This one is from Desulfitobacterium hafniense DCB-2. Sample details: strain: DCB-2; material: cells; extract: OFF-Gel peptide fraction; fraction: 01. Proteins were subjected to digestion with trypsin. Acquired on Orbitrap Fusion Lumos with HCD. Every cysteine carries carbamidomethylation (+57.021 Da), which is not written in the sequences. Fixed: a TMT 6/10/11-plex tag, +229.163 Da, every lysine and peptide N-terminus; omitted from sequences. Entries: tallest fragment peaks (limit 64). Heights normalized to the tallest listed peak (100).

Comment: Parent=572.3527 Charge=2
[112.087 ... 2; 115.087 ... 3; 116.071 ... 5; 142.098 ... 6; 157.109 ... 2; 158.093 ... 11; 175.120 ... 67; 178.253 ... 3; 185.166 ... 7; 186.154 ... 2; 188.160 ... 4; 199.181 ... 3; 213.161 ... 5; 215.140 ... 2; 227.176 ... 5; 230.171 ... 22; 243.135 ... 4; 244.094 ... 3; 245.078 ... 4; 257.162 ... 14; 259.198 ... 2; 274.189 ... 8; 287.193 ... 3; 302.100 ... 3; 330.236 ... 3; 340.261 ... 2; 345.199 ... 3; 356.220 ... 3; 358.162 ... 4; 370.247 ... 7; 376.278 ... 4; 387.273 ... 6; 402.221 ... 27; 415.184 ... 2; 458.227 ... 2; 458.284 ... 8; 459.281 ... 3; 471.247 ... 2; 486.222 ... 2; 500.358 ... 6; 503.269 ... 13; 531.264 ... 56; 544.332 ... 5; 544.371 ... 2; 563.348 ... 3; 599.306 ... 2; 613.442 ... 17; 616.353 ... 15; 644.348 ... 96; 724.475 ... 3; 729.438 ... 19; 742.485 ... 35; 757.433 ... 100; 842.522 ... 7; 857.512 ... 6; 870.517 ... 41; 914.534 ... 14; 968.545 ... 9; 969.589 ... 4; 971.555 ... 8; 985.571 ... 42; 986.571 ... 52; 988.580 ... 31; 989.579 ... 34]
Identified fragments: y(1)+ +R = 175.12; y(2)+ +V = 274.19; y(3)+ +L = 387.27; y(4)+ +L = 500.36; y(5)+ +L = 613.44; y(6)+ +E = 742.49; y(7)+ +D = 857.51; b(1)+ +G = 287.19; b(2)+ +D = 402.22; b(3)+ +E = 531.26; b(4)+ +L = 644.35; b(5)+ +L = 757.43; b(6)+ +L = 870.52; b(7)+ +V = 969.59; y(1)-H2O+ = 157.11; y(1)-NH3+ = 158.09; y(2)-NH3+ = 257.16; y(3)-NH3+ = 370.25; y(6)-H2O+ = 724.48; a(1)+ = 259.20; a(3)+ = 503.27; a(4)+ = 616.35; a(5)+ = 729.44; a(6)+ = 842.52; precursor-H2O++ = 563.35; internal-LV-CO = 185.17; internal-LL-CO = 199.18; internal-LV = 213.16; internal-EL-CO = 215.14; internal-LL = 227.18; internal-EL = 243.14; internal-DE = 245.08; internal-LLL = 340.26; internal-ELL = 356.22; internal-DEL = 358.16; internal-DELL = 471.25; immonium R-NH3 = 112.09; tag ion = 230.17
Candidate: GDELLLVR
How sure: high, 99%
Source protein: NUDIX hydrolase (Dhaf_3464, B8FQ21); Residues: 67-74; Order taken from the database: none